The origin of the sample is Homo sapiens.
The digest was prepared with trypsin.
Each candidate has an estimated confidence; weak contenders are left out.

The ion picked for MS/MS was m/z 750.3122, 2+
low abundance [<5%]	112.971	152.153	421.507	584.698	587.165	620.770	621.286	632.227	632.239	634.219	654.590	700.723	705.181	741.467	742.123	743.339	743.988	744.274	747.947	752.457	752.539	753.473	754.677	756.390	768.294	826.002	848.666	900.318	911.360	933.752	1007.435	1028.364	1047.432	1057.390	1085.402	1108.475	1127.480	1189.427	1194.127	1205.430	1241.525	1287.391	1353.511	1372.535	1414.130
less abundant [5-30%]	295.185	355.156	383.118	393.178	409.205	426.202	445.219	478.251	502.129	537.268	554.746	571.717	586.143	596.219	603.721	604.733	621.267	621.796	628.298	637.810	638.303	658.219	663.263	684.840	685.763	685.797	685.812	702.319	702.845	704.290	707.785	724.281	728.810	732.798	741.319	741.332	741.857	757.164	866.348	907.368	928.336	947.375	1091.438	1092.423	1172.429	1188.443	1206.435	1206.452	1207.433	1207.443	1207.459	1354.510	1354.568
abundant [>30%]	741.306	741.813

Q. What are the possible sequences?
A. EEY(+79.97)RGFTQDFK (confidence 99%)

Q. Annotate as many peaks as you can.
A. 409.205 = y3; 537.268 = y4; 638.303 = y5; 1241.525 = y9; 621.267 = y9++; 685.797 = y10++; 502.129 = b3; 658.219 = b4; 1091.438 = b8; 1206.452 = b9; 603.721 = b9++; 1353.511 = b10; 621.286 = y5-NH3; 1188.443 = b9-H2O; 1189.427 = b9-NH3; 741.306 = precursor-H2O++; 741.813 = precursor-NH3++; 1207.459 = b9 isotope; 1354.510 = b10 isotope

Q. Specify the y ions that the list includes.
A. y3, y4, y5, y9 and y10.

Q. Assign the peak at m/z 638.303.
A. The peak at m/z 638.303 is assigned to y5, which represents the last 5 residues (TQDFK), charge 1+.